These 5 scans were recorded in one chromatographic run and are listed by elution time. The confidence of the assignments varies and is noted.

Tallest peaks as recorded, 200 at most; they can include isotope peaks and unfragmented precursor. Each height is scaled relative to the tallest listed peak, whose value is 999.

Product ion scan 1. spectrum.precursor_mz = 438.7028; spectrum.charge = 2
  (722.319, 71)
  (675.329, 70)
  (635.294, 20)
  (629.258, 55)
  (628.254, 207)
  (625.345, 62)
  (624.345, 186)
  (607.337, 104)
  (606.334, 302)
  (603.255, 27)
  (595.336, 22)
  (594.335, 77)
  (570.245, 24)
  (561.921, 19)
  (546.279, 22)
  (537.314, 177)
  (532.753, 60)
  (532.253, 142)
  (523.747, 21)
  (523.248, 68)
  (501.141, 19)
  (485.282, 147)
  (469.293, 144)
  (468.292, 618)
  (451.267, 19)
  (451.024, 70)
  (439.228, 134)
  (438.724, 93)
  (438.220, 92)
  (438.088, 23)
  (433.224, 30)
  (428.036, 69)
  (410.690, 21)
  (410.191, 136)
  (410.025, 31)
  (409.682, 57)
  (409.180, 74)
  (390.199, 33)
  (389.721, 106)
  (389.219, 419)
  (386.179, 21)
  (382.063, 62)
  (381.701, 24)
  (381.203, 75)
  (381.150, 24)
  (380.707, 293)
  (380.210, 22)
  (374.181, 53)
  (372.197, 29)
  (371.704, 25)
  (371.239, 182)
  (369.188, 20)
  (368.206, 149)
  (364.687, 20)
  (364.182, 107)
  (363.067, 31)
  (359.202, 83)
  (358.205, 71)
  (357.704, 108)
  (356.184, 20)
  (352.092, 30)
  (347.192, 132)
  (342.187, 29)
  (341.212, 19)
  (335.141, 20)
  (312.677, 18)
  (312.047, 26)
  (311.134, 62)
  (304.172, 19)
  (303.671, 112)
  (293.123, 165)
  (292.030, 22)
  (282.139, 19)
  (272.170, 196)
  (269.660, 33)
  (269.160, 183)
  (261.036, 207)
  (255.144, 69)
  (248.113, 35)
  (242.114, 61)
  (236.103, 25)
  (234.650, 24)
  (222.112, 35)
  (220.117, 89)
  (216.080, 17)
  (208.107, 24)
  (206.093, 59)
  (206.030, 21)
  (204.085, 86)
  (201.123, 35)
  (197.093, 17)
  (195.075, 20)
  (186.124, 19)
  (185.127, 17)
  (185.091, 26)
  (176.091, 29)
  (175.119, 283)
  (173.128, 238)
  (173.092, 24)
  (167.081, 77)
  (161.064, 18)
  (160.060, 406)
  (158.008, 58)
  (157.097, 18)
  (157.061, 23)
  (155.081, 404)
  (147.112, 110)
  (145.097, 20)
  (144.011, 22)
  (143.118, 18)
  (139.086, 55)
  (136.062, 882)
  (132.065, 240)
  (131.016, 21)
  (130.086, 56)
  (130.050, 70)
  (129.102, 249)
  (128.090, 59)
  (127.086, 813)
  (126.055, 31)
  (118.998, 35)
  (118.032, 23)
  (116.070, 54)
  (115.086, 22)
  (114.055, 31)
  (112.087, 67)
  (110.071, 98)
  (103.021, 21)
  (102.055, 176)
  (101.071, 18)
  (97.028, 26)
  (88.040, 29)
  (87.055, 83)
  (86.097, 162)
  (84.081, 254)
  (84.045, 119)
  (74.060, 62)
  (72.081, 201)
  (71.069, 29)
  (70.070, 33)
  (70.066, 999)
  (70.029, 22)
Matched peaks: y1 +R (175.119), y3 +PV (371.239), y4 +P (468.292), y4++ (234.650), y5 +S[Phospho] (635.294), y6 +S (722.319), y7++ +P (410.191), b2 +GP (155.081), b3 +S (242.114), y4-NH3 (451.267), y5-H3PO4 (537.314), y5-H3PO4++ (269.160), y6-H3PO4 (624.345), y6-H3PO4++ (312.677), b4-H3PO4 (311.134), a2 (127.086), PSS[Phospho] internal (352.092), immonium P (70.066), immonium V (72.081), immonium R-NH3 (112.087), immonium P isotope (71.069), a2 isotope (128.090), y5-H3PO4++ isotope (269.660), y7++ isotope (410.690), y4 isotope (469.293), y6-H3PO4 isotope (625.345)
Best candidate: GPSS[Phospho]PPVR, 95%

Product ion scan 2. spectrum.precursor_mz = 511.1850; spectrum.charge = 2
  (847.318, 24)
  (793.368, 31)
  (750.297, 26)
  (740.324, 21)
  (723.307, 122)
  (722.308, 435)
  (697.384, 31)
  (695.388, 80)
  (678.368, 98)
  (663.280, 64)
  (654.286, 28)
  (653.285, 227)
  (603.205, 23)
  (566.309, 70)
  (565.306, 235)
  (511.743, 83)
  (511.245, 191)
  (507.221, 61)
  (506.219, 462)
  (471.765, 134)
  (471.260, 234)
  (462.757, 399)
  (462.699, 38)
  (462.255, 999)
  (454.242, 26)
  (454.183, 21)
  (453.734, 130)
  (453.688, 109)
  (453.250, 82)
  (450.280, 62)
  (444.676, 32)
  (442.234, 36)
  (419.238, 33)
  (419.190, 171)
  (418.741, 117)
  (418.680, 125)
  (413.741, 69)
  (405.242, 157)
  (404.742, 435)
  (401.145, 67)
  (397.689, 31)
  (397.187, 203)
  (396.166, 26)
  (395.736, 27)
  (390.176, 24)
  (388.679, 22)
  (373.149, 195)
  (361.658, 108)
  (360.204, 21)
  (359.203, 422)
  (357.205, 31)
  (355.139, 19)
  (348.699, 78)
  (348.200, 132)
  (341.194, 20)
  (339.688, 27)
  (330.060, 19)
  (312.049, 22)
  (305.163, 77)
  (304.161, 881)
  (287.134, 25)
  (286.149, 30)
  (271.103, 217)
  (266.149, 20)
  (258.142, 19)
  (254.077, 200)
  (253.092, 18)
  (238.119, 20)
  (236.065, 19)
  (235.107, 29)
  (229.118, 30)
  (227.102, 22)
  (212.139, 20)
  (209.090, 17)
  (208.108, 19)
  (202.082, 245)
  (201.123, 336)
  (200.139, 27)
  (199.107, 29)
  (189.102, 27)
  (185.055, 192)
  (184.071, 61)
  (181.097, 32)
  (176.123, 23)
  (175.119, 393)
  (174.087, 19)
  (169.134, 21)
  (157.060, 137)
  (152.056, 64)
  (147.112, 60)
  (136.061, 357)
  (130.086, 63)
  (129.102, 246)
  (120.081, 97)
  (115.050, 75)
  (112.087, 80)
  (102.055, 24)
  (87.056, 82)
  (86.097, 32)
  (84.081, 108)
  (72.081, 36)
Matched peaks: y1 +R (175.119), y2 +E (304.161), y3 +D (419.190), y4 +S (506.219), y5 +F (653.285), b2 +SN (202.082), y2-H2O (286.149), y2-NH3 (287.134), y6-H3PO4 (722.308), y6-H3PO4++ (361.658), y7-H3PO4++ (418.680), b2-H2O (184.071), b2-NH3 (185.055), b3-H3PO4 (271.103), a2 (174.087), immonium N (87.056), immonium E (102.055), immonium R-NH3 (112.087), immonium F (120.081), y1 isotope (176.123), y2 isotope (305.163), y4 isotope (507.221), y5 isotope (654.286), y6-H3PO4 isotope (723.307)
Best candidate: SNS[Phospho]FSDER, 99%

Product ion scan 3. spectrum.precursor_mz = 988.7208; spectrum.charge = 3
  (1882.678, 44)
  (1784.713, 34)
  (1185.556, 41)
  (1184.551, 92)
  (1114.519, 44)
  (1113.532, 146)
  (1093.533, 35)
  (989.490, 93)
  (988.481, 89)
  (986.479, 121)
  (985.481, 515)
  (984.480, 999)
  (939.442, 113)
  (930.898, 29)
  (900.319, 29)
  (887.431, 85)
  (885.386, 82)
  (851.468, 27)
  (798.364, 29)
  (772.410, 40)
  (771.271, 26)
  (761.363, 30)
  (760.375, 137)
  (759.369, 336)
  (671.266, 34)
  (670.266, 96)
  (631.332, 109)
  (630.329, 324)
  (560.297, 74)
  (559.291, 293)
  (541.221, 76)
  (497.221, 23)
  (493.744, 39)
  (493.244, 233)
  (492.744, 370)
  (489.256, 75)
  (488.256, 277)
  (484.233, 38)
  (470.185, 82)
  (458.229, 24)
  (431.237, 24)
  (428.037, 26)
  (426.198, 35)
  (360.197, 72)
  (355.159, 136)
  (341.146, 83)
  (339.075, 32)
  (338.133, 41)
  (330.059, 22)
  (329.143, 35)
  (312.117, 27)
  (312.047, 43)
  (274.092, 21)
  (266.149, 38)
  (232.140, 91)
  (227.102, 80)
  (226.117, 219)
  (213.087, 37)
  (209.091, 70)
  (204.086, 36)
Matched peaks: y2 +GR (232.140), y3 +Q (360.197), y4 +A (431.237), y5 +G (488.256), y6 +A (559.291), y7 +A (630.329), y8 +E (759.369), y9 +Q (887.431), y10 +P (984.480), y10++ (492.744), y11 +E (1113.532), y12 +A (1184.551), y10-NH3++ (484.233), b2-H3PO4 (227.102), b17-H3PO4 (1882.678), PD internal (213.087), PQ internal (226.117), QEA internal (329.143), PDQ internal (341.146), EPQ internal (355.159), AEPQ internal (426.198), PDQE internal (470.185), PDQEA internal (541.221), PDQEAE internal (670.266), y5 isotope (489.256), y10++ isotope (493.244), y10++ 2nd isotope (493.744), y6 isotope (560.297), y7 isotope (631.332), PDQEAE internal isotope (671.266), y8 isotope (760.375), y10 isotope (985.481), y10 2nd isotope (986.479), y12 isotope (1185.556)
Best candidate: [Acetyl]-T[Phospho]TESGSDSES[Phospho]KPDQEAEPQEAAGAQGR, 10%; [Acetyl]-TT[Phospho]ESGSDSES[Phospho]KPDQEAEPQEAAGAQGR, 5%; [Acetyl]-TTES[Phospho]GSDSES[Phospho]KPDQEAEPQEAAGAQGR, 5%; [Acetyl]-T[Phospho]TESGSDS[Phospho]ESKPDQEAEPQEAAGAQGR, 5%

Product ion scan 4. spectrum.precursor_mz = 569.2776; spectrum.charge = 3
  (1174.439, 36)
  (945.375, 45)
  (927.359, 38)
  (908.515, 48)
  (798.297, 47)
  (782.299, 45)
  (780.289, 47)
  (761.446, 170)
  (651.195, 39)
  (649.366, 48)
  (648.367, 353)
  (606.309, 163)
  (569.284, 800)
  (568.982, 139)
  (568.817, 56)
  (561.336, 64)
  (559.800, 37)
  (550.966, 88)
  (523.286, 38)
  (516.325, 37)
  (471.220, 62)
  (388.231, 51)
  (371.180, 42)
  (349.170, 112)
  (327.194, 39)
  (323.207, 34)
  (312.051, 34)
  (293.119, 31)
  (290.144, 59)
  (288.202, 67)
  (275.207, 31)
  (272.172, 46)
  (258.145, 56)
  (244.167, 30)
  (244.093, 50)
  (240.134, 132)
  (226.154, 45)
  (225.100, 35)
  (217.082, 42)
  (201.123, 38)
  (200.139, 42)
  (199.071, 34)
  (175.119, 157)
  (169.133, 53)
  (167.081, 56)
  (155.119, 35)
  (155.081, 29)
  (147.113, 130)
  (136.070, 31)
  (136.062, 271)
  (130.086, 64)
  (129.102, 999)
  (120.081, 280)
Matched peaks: y1 +K (147.113), y2 +K (275.207), y5 +SAQ (561.336), y6 +S (648.367), y7 +L (761.446), y8 +F (908.515), b7 (798.297), b8 +F (945.375), y1-H2O (129.102), y1-NH3 (130.086), b2-NH3 (240.134), b2-H2O++ (120.081), b7-H2O (780.289), b8-H2O (927.359), y6 isotope (649.366)
Best candidate: KQSS[Phospho]EGTFLSSAQKK, 45%; KQS[Phospho]SEGTFLSSAQKK, 40%
From protein: Target of myb1 like 2 membrane trafficking protein (TOM1L2, F7ED73)
Taxon: Macaca mulatta

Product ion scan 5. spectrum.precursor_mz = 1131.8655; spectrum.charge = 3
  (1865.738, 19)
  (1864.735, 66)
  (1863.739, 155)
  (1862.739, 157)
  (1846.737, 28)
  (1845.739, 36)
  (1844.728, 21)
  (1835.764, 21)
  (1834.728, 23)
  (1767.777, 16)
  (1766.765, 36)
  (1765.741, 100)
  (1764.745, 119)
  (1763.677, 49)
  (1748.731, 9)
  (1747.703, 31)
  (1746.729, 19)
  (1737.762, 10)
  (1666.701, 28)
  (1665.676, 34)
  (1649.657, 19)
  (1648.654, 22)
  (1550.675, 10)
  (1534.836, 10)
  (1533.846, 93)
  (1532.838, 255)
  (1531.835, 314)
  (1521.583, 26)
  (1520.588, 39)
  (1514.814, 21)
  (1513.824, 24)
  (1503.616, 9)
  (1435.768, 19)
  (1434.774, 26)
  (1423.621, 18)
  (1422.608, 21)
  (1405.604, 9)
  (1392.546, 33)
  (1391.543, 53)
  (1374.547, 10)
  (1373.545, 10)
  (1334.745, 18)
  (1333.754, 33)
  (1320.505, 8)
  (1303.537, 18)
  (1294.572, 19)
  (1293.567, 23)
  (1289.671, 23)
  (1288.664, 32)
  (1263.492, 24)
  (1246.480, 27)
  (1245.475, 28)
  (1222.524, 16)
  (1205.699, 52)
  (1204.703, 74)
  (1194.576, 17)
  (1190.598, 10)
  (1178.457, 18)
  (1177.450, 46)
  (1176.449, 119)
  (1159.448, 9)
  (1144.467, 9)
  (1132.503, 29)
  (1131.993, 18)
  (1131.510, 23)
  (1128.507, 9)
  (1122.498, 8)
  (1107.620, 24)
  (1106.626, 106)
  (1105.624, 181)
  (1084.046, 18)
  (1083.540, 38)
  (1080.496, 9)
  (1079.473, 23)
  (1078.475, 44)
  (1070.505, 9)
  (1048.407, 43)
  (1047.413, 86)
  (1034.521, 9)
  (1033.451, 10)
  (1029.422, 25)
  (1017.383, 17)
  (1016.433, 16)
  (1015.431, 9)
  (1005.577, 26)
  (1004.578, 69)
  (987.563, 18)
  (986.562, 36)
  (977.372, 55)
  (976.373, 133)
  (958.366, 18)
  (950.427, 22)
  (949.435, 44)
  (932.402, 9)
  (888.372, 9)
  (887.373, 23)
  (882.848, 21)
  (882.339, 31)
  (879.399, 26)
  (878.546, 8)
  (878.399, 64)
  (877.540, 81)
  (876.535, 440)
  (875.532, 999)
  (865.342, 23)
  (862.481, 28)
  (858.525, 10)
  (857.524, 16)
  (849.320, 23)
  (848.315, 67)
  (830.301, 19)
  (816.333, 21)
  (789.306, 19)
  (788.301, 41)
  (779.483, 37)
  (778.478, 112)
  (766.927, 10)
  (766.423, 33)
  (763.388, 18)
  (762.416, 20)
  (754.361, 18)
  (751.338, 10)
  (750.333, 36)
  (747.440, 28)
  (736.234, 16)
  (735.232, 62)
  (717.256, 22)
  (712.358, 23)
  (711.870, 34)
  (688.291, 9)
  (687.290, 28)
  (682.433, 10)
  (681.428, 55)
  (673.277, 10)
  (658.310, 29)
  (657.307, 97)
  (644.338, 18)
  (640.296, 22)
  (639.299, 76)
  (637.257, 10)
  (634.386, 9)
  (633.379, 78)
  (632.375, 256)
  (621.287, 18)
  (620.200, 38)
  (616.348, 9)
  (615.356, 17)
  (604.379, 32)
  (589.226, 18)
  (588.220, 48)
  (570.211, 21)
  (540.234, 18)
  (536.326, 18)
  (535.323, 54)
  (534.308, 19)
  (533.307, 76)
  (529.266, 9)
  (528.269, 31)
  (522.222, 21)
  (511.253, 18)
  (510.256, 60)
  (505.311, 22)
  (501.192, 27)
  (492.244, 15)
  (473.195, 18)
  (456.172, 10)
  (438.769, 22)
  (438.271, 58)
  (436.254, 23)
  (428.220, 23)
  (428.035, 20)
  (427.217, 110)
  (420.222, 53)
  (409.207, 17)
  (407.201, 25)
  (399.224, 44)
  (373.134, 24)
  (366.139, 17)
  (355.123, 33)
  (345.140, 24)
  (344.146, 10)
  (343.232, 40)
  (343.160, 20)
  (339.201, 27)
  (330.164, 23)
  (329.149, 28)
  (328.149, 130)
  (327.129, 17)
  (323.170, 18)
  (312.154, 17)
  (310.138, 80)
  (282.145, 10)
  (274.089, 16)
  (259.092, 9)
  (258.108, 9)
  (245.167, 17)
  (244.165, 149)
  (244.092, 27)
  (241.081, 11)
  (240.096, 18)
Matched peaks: y2 +PK (244.165), y3 +V (343.232), y6 +PQI (681.428), y7 +P (778.478), y8 +P (875.532), y8++ (438.271), y9 +E (1004.578), y10 +T (1105.624), y11 +V (1204.703), y12 +E (1333.754), y13 +T (1434.774), y14 +P (1531.835), y14++ (766.423), b5 (620.200), b6 +D (735.232), b7 +L (848.315), b8 +Q (976.373), b9 +A (1047.413), b10 +E (1176.449), b11 +S (1263.492), b12 +G (1320.505), b13 +A (1391.543), b14 +E (1520.588), b15 +Q (1648.654), b16 +D (1763.677), b16++ (882.339), b17 +V (1862.739), b26++ (1405.604), y9-H2O (986.562), y14-H2O (1513.824), b4-H3PO4 (407.201), b4-H2O++ (244.092), b5-H3PO4 (522.222), b6-H3PO4 (637.257), b7-H3PO4 (750.333), b7-H2O (830.301), b8-H3PO4 (878.399), b8-H2O (958.366), b9-H3PO4 (949.435), b10-H3PO4 (1078.475), b11-H2O (1245.475), b12-H3PO4 (1222.524), b13-H3PO4 (1293.567), b13-H2O (1373.545), b14-H3PO4 (1422.608), b15-H3PO4 (1550.675), b16-H3PO4 (1665.676), b17-H3PO4 (1764.745), b17-H2O (1844.728), b17-NH3 (1845.739), EQ-H2O internal (240.096), EQ internal (258.108), PTE-H2O internal (310.138), DVP internal (312.154), PPQ internal (323.170), PTE internal (328.149), TEV internal (330.164), PQI internal (339.201), QDV internal (343.160), LDD internal (344.146), AESG internal (345.140), EQD-H2O internal (355.123), EQD internal (373.134), PPPQ internal (420.222), VPTE internal (427.217), PPQI internal (436.254), PPPQI internal (533.307), PPQIV internal (535.323), PPPQIV internal (632.375), PTEVTE internal (657.307), y2 isotope (245.167), VPTE internal isotope (428.220), y8++ isotope (438.769), PPPQI internal isotope (534.308), PPQIV internal isotope (536.326), PPPQIV internal isotope (633.379), PPPQIV internal 2nd isotope (634.386), PTEVTE internal isotope (658.310), y6 isotope (682.433), b6 isotope (736.234), b7-H3PO4 isotope (751.338), y14++ isotope (766.927), y7 isotope (779.483), b7 isotope (849.320), y8 isotope (876.535), y8 2nd isotope (877.540), y8 3rd isotope (878.546), b8-H3PO4 isotope (879.399), b16++ isotope (882.848), b8 isotope (977.372), y9-H2O isotope (987.563), y9 isotope (1005.577), b10-H3PO4 isotope (1079.473), y10 isotope (1106.626), y10 2nd isotope (1107.620), b10 isotope (1177.450), b10 2nd isotope (1178.457), y11 isotope (1205.699), b11-H2O isotope (1246.480), b13-H3PO4 isotope (1294.572), b13-H2O isotope (1374.547), b13 isotope (1392.546), b14-H3PO4 isotope (1423.621), y13 isotope (1435.768), b14 isotope (1521.583), y14 isotope (1532.838), y14 2nd isotope (1533.846), y14 3rd isotope (1534.836), b15 isotope (1649.657), b17-H3PO4 isotope (1765.741), b17-NH3 isotope (1846.737), b17 isotope (1863.739), b17 2nd isotope (1864.735), b17 3rd isotope (1865.738)
Best candidate: SHS[Phospho]LDDLQAESGAEQDVPTEVTEPPPQIVPK, 80%; S[Phospho]HSLDDLQAESGAEQDVPTEVTEPPPQIVPK, 15%

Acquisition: Species listed for the study: Macaca mulatta and Rattus norvegicus. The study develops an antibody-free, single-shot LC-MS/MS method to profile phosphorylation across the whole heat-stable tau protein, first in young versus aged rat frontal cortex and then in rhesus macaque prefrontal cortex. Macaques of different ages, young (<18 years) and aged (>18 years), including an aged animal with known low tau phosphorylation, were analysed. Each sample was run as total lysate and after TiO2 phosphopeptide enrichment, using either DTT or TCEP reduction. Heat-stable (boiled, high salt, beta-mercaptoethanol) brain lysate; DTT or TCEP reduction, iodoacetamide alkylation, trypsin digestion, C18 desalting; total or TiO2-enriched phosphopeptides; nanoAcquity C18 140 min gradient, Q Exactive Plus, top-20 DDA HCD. Sample conditions: material: dorsolateral prefrontal cortex; time: 28.6 years of age; age group: aged; extract: heat-stable fraction, TiO2 phosphopeptide enrichment. Proteins were subjected to digestion with trypsin.